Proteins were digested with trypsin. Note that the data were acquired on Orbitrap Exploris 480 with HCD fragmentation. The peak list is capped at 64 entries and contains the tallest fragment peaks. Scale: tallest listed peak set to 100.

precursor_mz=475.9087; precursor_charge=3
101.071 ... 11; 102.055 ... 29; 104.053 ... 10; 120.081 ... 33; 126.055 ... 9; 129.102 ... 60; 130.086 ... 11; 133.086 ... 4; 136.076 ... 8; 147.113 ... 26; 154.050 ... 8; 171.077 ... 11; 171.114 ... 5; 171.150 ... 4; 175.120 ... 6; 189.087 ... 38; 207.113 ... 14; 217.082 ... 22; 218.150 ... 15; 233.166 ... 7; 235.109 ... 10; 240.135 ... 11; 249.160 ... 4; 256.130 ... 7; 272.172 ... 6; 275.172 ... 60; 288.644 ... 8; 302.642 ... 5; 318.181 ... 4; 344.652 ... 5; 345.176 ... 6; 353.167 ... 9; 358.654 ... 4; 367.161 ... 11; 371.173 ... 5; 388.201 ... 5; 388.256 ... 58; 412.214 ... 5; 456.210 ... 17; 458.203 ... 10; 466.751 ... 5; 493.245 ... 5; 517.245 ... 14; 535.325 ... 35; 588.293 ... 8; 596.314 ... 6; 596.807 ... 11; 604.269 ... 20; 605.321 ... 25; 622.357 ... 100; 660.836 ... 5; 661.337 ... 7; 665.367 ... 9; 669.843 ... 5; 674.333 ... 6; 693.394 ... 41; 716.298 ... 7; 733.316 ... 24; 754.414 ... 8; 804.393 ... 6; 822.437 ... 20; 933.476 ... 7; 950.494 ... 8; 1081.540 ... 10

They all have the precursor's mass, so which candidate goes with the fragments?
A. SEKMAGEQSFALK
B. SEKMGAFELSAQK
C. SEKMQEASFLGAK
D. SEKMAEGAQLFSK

C
b and y ions matched in the spectrum: 13 for A, 11 for B, 17 for C and 11 for D.

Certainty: 0.99
Marked peaks:
- imm. Q, 101.071
- imm. E, 102.055
- imm. M, 104.053
- imm. F, 120.081
- y1-18, 129.102
- y1-17, 130.086
- y1, 147.113
- int. LG, 171.114
- a2, 189.087
- int. SF-28, 207.113
- b2, 217.082
- y2, 218.150
- int. SF, 235.109
- y3, 275.172
- b5^2+, 302.642
- int. FLG, 318.181
- b3, 345.176
- b6-17^2+, 358.654
- b6^2+, 367.161
- int. KMQ, 388.201
- y4, 388.256
- b4-18, 458.203
- y9-18^2+, 466.751
- int. EKMQ, 517.245
- y5, 535.325
- y11-18^2+, 596.314
- y11-17^2+, 596.807
- y11^2+, 605.321
- y6, 622.357
- y12-18^2+, 660.836
- y12-18^2+ 13C, 661.337
- y12^2+, 669.843
- y7, 693.394
- b6-17, 716.298
- b6, 733.316
- y8, 822.437
- y9-17, 933.476
- y9, 950.494
- y10, 1081.540